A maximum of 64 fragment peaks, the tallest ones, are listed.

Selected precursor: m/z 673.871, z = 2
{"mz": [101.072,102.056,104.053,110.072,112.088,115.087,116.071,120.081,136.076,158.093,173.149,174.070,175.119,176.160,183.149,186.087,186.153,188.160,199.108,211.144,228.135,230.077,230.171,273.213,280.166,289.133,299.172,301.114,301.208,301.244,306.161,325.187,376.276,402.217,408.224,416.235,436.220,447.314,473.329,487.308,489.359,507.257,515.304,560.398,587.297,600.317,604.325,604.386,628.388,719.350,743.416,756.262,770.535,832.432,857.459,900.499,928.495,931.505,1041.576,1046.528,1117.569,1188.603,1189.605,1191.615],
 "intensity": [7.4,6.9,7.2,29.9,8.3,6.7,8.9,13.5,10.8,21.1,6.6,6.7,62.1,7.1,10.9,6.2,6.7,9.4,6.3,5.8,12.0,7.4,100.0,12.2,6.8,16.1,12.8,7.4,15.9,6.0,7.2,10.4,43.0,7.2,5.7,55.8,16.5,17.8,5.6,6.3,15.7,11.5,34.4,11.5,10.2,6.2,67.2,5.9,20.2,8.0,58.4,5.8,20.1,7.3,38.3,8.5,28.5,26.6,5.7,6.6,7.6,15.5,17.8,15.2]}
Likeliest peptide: [TMT6plex]-ADVLDNALMR
How sure: very high
Monoisotopic mass: 1345.7227 Da | Matched intensity: 63% | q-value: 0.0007 | From protein: Mitochondrial inner membrane m-AAA protease component paraplegin (Spg7, Q3ULF4) | Position in protein: 458-467 | Measured neutral mass: 1345.727 Da
Fragment assignments:
104.053 M immonium
112.088 R-NH3 immonium
158.093 y1-NH3
175.119 y1
186.087 internal NA
230.077 internal DN
230.171 tag ion
273.213 a1
289.133 y2-NH3
299.172 internal NAL
301.114 internal DNA
301.208 b1
306.161 y2
402.217 y3-NH3
416.235 b2
487.308 a3
515.304 b3
587.297 y5-NH3
604.325 y5
628.388 b4
719.350 y6
743.416 b5
832.432 y7
857.459 b6
900.499 a7
928.495 b7
931.505 y8
1041.576 b8
1046.528 y9

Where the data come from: This sample is of Mus musculus origin. Conditions of this sample: material: skeletal muscle. Enzyme used for proteolysis: trypsin. For these measurements the instrument was Q Exactive HF.